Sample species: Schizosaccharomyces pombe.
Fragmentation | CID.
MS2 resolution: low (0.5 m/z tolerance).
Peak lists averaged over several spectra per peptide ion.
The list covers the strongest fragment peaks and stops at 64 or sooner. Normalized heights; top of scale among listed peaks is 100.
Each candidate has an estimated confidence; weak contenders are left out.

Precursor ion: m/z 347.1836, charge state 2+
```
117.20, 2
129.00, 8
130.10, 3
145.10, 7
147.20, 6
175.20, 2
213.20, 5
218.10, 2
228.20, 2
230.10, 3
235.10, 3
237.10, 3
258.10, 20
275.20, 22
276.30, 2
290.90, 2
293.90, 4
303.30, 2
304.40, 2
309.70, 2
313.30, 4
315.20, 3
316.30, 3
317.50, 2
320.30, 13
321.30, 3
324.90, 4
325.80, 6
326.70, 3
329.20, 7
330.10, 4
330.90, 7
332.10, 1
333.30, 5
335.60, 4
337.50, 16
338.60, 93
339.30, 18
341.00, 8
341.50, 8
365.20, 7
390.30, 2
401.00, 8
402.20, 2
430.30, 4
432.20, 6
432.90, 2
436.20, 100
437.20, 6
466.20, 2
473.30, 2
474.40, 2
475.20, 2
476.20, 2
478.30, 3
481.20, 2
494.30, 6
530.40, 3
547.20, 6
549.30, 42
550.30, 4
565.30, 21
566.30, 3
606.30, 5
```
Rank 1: SGIAM[+15.9949]AK
Probability: 99%
Other candidates: none
PTMs: oxidation on M5
Elemental formula: C28H52N8O10S
Calculated mass: 692.3527 Da
Share of listed intensity explained: 60%
Taxon: Schizosaccharomyces pombe
Annotated peaks: 145.10 b_2, 147.20 y_1, 218.10 y_2, 230.10 a_3, 258.10 b_3, 275.20 y_5^2, 329.20 b_4, 338.60 prec-H2O^2, 365.20 y_3, 436.20 y_4, 437.20 y_4 iso1, 476.20 b_5, 547.20 b_6, 549.30 y_5, 550.30 y_5 iso1, 606.30 y_6